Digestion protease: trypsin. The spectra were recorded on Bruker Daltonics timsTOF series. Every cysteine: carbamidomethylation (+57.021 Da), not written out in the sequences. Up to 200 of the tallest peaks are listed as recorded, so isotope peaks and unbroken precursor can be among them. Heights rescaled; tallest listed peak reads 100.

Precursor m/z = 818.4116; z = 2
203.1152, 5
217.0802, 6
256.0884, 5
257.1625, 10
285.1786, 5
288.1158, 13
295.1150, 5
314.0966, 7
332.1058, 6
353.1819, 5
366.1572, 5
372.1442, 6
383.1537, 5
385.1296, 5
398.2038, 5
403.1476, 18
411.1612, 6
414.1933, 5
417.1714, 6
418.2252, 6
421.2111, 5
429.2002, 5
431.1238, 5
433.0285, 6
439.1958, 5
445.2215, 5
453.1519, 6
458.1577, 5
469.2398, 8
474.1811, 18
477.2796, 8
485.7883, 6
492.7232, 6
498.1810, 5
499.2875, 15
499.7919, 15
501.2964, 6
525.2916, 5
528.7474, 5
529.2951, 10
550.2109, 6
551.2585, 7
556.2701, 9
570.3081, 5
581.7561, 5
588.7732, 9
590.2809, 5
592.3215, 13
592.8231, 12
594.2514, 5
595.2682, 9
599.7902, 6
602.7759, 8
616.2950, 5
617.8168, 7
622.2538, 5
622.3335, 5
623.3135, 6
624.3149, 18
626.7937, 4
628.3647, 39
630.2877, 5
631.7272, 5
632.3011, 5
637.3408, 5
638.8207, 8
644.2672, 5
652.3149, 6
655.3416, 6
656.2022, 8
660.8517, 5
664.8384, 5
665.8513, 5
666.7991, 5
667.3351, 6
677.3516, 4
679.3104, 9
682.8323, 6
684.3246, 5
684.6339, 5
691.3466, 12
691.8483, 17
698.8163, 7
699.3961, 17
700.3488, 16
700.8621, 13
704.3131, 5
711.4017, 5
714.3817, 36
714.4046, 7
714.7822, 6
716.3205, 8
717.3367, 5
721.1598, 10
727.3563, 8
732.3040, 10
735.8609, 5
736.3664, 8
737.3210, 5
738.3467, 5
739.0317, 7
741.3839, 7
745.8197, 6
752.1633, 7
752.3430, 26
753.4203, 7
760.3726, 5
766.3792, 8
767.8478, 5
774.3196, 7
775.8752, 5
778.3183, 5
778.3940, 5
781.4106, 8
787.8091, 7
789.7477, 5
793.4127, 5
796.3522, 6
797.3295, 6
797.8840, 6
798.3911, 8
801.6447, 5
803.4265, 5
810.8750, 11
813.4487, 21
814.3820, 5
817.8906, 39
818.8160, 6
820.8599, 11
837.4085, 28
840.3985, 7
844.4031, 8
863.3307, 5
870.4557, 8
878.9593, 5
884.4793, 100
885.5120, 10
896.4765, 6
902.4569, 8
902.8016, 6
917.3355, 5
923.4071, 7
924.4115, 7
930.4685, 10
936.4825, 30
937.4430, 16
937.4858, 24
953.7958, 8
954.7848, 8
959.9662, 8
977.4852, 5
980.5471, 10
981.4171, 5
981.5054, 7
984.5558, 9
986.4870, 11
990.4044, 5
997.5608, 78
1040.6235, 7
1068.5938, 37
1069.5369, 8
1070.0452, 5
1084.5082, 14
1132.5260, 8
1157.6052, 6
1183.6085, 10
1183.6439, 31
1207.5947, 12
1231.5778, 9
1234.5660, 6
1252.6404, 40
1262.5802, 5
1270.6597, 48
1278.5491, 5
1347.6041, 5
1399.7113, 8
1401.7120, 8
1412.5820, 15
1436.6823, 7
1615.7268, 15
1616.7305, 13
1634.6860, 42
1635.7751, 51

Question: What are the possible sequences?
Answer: KGTEIVANAIADSEAF - 99%

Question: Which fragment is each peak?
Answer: 752.3430 = y7, 937.4430 = y9, 529.2951 = b5, 628.3647 = b6, 699.3961 = b7, 813.4487 = b8, 884.4793 = b9, 997.5608 = b10, 499.2875 = b10++, 1068.5938 = b11, 1183.6439 = b12, 592.3215 = b12++, 1270.6597 = b13, 1399.7113 = b14, 700.3488 = b14++, 735.8609 = b15++, 550.2109 = y5-H2O, 398.2038 = b4-H2O, 980.5471 = b10-NH3, 1252.6404 = b13-H2O, 691.3466 = b14-H2O++, 691.8483 = b14-NH3++, 727.3563 = b15-NH3++, 217.0802 = SE internal, 288.1158 = GTE internal, 314.0966 = DSE-H2O internal, 332.1058 = DSE internal, 403.1476 = ADSE internal, 499.7919 = b10++ M+1, 592.8231 = b12++ M+1, 736.3664 = b15++ M+1

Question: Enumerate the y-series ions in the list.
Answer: y7 and y9.

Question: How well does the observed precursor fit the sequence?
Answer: Against the calculated m/z of 818.4149, the error is -4.0 ppm.

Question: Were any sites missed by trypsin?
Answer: Yes; the enzyme missed 1, after K1.

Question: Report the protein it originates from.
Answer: Phosphoglycerate kinase (pgk, Q8XD03, Escherichia coli), residues 320 to 335.